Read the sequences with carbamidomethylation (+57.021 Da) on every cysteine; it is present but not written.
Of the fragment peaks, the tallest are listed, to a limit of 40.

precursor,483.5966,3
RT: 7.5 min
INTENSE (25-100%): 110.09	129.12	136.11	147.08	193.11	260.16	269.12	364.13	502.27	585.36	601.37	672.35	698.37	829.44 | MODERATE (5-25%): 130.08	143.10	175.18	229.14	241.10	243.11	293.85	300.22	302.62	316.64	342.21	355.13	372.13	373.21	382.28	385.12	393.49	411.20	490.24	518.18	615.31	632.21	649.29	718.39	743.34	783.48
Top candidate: QKDYNQAVEILK (99%)
Elemental formula: C64H105N17O21
Calculated monoisotopic mass: 1447.7671 Da
Precursor error: +0.6 ppm
Matched intensity: 35%
Bonds covered: 8 of 11
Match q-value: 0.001
Residues the ladder does not order: Q1-D3, Y4-N5
Fragment ions: {"y1": 147.08, "y2": 260.16, "y3": 373.21, "y4": 502.27, "y5": 601.37, "y6": 672.35, "b3": 372.13, "b5": 649.29, "y2-17": 243.11, "b4-17": 518.18, "b5-17": 632.21, "a2": 229.14, "b2^2 or y1-18": 129.12, "b3-17 or y3-18": 355.13, "Imm-Y": 136.11}

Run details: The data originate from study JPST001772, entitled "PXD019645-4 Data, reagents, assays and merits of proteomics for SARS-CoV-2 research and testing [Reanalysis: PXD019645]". Proteolysis was carried out with trypsin. The mass spectrometer was Orbitrap Fusion Lumos. Fragment m/z values are accurate only to about 0.5.